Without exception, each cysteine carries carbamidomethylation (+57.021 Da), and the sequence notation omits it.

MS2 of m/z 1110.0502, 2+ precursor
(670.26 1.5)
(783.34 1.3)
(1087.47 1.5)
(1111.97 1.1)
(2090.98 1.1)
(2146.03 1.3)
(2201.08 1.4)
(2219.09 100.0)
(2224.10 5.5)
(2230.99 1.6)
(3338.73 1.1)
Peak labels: 670.26 is b_6 | 783.34 is b_7 | 2219.09 is parent
Matches:
* SADMQHLGILGPMIHADIGDK	60%
Precursor neutral mass: 2218.086 Da

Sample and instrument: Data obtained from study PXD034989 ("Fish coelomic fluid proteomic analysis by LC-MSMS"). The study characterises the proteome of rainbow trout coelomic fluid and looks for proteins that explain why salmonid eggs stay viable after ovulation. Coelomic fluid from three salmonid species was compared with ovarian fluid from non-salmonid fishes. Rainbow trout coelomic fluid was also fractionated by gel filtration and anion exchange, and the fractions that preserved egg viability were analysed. Digested with trypsin. Acquisition instrument: timsTOF Pro.